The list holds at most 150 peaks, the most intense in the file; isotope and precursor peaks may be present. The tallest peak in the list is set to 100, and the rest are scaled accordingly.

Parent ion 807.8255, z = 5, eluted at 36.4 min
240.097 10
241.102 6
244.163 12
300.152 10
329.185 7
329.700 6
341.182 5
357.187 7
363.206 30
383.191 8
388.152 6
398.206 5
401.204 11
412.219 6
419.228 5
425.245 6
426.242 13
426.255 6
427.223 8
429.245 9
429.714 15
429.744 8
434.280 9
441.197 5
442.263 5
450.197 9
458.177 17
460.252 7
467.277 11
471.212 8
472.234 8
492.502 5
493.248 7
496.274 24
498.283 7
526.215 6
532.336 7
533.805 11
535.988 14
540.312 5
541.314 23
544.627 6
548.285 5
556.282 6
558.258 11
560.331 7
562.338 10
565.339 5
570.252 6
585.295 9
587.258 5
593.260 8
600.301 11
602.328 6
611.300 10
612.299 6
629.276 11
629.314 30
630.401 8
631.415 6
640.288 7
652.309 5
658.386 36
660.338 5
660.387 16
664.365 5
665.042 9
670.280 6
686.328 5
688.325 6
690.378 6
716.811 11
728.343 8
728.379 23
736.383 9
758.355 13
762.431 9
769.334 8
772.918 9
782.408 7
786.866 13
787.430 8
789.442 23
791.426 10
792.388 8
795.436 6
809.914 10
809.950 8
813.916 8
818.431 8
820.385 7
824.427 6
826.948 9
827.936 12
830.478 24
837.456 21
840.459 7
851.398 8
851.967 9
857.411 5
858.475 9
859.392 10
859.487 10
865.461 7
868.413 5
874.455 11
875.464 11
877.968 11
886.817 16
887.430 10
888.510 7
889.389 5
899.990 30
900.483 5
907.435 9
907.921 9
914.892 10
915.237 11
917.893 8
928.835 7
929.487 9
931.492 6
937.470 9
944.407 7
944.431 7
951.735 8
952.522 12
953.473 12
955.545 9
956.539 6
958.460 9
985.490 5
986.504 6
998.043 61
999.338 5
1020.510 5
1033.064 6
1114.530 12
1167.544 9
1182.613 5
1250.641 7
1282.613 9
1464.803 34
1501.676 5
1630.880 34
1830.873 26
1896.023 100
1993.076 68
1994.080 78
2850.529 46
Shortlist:
  AVEVETVEQEAPPPAPVVEAPPPAPAPVAETKPAEPQAPK	0.90
Matched intensity: 33%
Backbone bonds with an ion: 16 of 39
Organism: Caulobacter vibrioides
Observed mass: 4034.091 Da
Fragment assignments:
mz,ion
244.163,y2
300.152,b3
401.204,internal-VAET
419.228,y8(2+)
426.242,y4-NH3
460.252,internal-PPPAP
496.274,internal-PVVEA
533.805,y10(2+)
540.312,y5
611.300,b6-H2O
612.299,b6-H2O+i
629.314,b6
665.042,y20(3+)
728.379,b7
837.456,y8
857.411,b8
899.990,y18(2+)
985.490,b9
1114.530,b10
1167.544,b11-H2O
1282.613,b12
1630.880,y16
1896.023,y19
1993.076,y20
1994.080,y20+i
2850.529,y29

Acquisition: This one is from Caulobacter vibrioides NA1000. Experimental condition: strain: NA1000; material: whole cells. Digested with trypsin. The instrument was timsTOF Pro.